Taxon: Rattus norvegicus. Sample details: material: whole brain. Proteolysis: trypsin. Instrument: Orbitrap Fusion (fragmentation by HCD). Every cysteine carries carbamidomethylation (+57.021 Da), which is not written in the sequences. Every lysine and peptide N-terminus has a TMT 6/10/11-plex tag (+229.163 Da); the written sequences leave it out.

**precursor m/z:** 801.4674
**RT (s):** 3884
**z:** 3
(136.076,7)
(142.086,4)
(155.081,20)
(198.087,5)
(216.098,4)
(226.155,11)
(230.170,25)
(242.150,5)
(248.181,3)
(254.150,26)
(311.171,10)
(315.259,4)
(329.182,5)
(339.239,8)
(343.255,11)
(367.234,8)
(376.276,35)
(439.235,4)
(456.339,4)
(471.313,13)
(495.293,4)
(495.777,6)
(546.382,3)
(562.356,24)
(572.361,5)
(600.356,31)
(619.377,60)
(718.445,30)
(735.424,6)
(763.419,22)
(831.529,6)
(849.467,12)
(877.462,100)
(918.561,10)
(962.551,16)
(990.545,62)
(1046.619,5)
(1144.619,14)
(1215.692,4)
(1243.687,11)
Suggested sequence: LQEYNIPGVIQSLVGWK
Match confidence: 0.99
Elemental formula: C107[13C]8H182N24[15N]2O29 | Bonds covered: 15 of 16 | Source protein: Phosphatidate cytidylyltransferase 2 (Cds2, Q91XU8) | Species: Rattus norvegicus | Order taken from the database: P7-G8
What each peak is: 136.08 is imm Y, 155.08 is int PG, 198.09 is int QS-H2O, 216.10 is int QS, 230.17 is tag ion, 242.15 is int IQ, 254.15 is int PGV, 311.17 is int IQS-H2O, 315.26 is a1, 329.18 is int IQS, 343.26 is b1, 367.23 is int IPGV, 376.28 is y1, 471.31 is b2, 495.29 is int PGVIQ, 562.36 is y2, 572.36 is a3, 600.36 is b3, 619.38 is y3, 718.45 is y4, 735.42 is a4, 763.42 is b4, 831.53 is y5, 849.47 is a5, 877.46 is b5, 918.56 is y6, 962.55 is a6, 990.55 is b6, 1046.62 is y7, 1144.62 is b8, 1215.69 is a9, 1243.69 is b9